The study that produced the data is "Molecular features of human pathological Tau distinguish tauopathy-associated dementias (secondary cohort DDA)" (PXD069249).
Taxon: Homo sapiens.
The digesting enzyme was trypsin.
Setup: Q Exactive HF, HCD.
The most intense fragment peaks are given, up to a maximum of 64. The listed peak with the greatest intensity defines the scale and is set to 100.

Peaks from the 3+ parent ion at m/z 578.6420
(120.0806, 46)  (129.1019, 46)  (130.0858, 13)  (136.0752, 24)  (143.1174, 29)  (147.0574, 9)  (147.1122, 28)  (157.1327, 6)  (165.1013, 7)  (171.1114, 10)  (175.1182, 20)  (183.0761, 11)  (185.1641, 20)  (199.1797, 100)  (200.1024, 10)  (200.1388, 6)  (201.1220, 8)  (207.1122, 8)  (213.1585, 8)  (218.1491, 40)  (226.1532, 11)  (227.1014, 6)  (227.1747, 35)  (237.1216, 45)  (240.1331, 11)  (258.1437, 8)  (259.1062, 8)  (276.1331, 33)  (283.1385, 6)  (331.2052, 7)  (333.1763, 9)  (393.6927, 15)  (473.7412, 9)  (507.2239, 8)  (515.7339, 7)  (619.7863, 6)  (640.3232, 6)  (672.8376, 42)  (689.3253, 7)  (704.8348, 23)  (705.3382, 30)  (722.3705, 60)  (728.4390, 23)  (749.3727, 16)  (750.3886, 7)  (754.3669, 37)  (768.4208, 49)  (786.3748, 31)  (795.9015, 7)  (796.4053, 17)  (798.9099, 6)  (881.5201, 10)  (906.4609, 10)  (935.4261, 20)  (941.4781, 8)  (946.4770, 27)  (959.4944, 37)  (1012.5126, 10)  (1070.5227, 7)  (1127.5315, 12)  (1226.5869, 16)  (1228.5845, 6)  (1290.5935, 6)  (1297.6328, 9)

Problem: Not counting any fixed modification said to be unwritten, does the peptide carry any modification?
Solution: Yes, record oxidation on M6 and propionamide on C12.

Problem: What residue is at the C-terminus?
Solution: K = lysine.

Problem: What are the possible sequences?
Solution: LIVGLM[Oxidation]RPPAYC[Propionamide]DAK, fairly high, 85%

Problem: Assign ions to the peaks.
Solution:
y(1)-H2O: 129.1019
y(1)-NH3: 130.0858
Imm-Y: 136.0752
y(1): 147.1122
a(2): 199.1797
y(2)-H2O: 200.1388
y(2)-NH3: 201.1220
y(2): 218.1491
b(2): 227.1747
y(3): 333.1763
y(4): 507.2239
y(10)^2+: 619.7863
y(12)-CH4SO^2+: 672.8376
y(12)^2+: 704.8348
y(12)^2+ isotope: 705.3382
y(13)-CH4SO^2+: 722.3705
y(13)^2+: 754.3669
y(8): 935.4261

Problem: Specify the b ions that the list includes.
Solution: b2.

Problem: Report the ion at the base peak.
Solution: That's a(2) at m/z 199.1797, in other words the first 2 residues (LI), charge 1+, minus CO.

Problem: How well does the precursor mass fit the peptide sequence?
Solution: The theoretical value, m/z 578.6408, yields a relative error of +2.2 ppm.

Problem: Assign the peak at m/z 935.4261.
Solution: The peak at m/z 935.4261 is assigned to y(8), which represents the last 8 residues (PPAYCDAK), charge 1+.